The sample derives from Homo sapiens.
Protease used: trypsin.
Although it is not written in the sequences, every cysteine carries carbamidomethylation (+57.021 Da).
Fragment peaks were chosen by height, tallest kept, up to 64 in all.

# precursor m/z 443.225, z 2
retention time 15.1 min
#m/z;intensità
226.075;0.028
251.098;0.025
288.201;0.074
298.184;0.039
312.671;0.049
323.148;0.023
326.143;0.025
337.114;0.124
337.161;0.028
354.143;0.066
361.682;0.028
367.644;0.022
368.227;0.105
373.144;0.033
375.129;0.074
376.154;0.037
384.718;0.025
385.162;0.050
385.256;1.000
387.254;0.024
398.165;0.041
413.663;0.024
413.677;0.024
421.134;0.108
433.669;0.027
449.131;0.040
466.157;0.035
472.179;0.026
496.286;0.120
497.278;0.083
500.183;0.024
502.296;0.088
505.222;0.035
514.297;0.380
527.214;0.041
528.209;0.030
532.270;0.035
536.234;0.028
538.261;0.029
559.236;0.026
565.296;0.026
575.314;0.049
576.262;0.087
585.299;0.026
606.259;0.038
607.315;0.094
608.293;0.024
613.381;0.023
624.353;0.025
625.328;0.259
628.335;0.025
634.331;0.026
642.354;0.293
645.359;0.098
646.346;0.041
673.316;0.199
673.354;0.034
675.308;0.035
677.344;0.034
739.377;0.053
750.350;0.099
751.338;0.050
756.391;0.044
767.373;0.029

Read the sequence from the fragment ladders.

Since the precursor at m/z 443.225 has charge 2+, its neutral mass is 884.435 Da.

The y series is read from the C-terminus and starts from water plus a proton (19.018):
y2 288.201: +269.183 = tentatively L/I + R, order unknown
y3 385.256: +97.055 = P
y4 514.297: +129.041 = E
y5 642.354: +128.057 = Q
y6 756.391: +114.037 = N
Last y ion to whole peptide (MH+): 129.05 = E

That gives ENQEP{269.183}; these steps do not settle the rest.

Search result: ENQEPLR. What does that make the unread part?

Gap 269.183 -> LR (269.185)
The peptide's calculated mass is 884.435 Da.

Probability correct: 0.99
Annotated peaks: 385.256 = y3; 514.297 = y4; 642.354 = y5; 625.328 = y5-NH3; 496.286 = y4-H2O; 368.227 = y3-NH3; 288.201 = y2; 354.143 = b3-H2O; 739.377 = y6-NH3; 312.671 = y5-H2O²⁺; 756.391 = y6